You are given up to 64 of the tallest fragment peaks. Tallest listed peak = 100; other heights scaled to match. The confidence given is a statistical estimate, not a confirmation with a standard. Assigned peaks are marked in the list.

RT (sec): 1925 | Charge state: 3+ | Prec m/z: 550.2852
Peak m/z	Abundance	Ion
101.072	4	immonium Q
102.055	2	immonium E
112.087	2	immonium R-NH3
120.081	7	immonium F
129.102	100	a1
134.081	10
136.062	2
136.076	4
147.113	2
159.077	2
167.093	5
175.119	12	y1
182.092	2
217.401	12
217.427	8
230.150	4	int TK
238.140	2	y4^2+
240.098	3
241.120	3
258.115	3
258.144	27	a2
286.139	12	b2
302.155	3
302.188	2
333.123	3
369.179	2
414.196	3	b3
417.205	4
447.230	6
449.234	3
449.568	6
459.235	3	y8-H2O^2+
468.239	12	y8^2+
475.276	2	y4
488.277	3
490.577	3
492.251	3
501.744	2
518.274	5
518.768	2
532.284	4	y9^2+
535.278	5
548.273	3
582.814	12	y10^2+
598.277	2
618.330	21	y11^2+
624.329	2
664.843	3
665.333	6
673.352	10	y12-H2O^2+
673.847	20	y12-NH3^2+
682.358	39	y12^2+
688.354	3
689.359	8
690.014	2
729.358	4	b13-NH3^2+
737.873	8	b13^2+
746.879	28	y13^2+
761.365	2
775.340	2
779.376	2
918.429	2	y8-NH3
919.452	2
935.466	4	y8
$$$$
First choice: (cam)-VEQATKPSFESGRR
Probability: 80%
Close rivals: something else, probability 20%
Measured neutral mass: 1647.834 Da

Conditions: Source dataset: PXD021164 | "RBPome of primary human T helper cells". Source species: Homo sapiens. Recorded for this sample: material: CD4+ T helper cells (TH0 culture); treatment: UV crosslinking; extract: oligo-dT RNA interactome capture eluate, RNase treated. Protease used: trypsin. Instrument: Q Exactive HF (fragmentation by HCD).